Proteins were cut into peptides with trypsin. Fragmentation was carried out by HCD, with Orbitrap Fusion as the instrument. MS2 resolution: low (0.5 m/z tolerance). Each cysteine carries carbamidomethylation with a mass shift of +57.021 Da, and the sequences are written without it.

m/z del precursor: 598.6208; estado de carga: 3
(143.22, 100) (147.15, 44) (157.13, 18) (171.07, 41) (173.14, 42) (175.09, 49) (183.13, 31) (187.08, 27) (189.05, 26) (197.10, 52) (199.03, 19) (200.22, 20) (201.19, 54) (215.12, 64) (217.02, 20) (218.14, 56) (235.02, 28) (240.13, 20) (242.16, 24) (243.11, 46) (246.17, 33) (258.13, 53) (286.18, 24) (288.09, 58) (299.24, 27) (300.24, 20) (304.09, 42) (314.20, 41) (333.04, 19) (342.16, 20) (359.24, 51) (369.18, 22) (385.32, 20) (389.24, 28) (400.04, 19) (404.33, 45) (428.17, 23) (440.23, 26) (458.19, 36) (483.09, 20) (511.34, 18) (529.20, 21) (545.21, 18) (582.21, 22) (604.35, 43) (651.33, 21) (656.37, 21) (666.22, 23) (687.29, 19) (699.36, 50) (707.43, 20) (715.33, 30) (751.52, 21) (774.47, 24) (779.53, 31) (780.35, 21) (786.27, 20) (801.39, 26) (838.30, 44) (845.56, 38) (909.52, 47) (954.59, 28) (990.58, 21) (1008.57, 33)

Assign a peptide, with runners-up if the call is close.
AAVSEAADAVASM[Oxidation]TVADAK
Probability: 0.99
Lower-ranked matches: none in contention

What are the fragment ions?
b2+ 143.22 | y2+ 218.14 | y9+ 909.52 | y4+ 404.33 | y8+ 838.30 | y1+ 147.15 | y6+ 604.35 | b5+ 458.19 | y10+ 1008.57 | b8+ 715.33 | b5-H2O+ 440.23 | b3+ 242.16 | y7+ 751.52 | b6+ 529.20 | y2-H2O+ 200.22 | b9+ 786.27 | y3+ 333.04 | b6-H2O+ 511.34

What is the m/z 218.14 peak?
m/z 218.14 represents y2+, namely the last 2 residues (AK), charge 1+.